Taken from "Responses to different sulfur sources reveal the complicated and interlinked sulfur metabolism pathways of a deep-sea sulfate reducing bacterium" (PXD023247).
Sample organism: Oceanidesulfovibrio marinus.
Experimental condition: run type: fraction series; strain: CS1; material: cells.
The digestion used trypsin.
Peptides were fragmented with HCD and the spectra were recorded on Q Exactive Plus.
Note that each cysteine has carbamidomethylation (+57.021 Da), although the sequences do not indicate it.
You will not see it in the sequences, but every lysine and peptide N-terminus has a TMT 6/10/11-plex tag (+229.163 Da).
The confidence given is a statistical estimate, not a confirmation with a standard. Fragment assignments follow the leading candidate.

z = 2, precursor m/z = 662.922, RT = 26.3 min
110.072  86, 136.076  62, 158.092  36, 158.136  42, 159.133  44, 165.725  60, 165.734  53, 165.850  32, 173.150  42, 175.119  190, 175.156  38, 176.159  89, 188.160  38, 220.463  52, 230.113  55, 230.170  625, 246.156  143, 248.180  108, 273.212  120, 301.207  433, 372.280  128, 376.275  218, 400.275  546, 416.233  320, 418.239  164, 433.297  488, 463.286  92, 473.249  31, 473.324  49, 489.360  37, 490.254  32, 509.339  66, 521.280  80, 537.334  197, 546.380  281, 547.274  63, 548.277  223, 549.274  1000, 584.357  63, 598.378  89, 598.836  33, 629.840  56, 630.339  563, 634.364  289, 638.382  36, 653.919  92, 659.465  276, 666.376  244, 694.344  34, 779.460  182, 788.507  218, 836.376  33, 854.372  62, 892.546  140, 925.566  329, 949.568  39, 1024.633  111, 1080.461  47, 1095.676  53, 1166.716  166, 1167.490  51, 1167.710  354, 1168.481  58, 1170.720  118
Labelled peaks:
m/z 376.275: y1+ +K
m/z 433.297: y2+ +G
m/z 546.380: y3+ +I
m/z 659.465: y4+ +L
m/z 788.507: y5+ +E
m/z 925.566: y6+ +H
m/z 463.286: y6++
m/z 1024.633: y7+ +V
m/z 301.207: b1+ +A
m/z 400.275: b2+ +V
m/z 537.334: b3+ +H
m/z 666.376: b4+ +E
m/z 779.460: b5+ +L
m/z 892.546: b6+ +I
m/z 949.568: b7+ +G
m/z 273.212: a1+
m/z 372.280: a2+
m/z 509.339: a3+
m/z 638.382: a4+
m/z 653.919: p-H2O++
m/z 110.072: imm H
m/z 230.170: cleaved tag
First choice: AVHELIGK
Match confidence: secure, 99%
Other contenders: -
Modifications: only the fixed ones; Share of listed intensity explained: 49%; Bonds covered: 7 of 7; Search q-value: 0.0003; Protein match: ATP synthase subunit b (atpF, A0ABX6NM59); Residues the ladder does not order: none
Likely also present: MEGFCPEAR, 2+, precursor 663.31. Ions: y1+ 175.119, y2+ 246.156, b2+ 490.254, b3+ 547.274, b4+ 694.344, y7+ 836.376, b5+ 854.372, b7+ 1080.461